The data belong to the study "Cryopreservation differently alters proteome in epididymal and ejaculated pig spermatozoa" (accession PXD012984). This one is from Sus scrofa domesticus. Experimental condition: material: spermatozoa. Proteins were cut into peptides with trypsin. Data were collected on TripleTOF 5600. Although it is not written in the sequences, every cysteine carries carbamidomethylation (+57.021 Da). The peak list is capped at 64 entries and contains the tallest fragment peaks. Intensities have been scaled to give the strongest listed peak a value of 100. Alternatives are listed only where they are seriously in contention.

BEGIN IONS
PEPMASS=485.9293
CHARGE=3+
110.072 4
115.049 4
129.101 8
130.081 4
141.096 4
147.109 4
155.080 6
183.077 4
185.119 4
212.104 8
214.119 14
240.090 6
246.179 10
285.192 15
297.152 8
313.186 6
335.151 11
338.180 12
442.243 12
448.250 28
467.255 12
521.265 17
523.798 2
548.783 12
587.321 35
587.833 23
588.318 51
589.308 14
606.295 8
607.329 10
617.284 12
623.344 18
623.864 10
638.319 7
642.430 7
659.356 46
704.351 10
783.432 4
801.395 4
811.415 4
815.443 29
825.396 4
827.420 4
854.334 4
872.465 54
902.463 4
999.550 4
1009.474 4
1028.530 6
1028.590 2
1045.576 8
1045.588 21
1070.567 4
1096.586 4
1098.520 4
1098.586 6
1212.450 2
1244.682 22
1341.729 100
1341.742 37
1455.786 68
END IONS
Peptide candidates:
* GGPAQSCRPVLSVK - 0.90
Chemical formula: C61H106N20O19S | Calculated mass: 1454.7664 Da | Error: -0.2 ppm | Bonds covered: 6 of 13 | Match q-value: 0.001 | Measured neutral mass: 1454.766 Da
Peak labels: 246.179 y2; 642.430 y6; 1045.576 y9; 587.321 y10++; 1244.682 y11; 1341.729 y12; 115.049 b2; 212.104 b3; 129.101 y1-H2O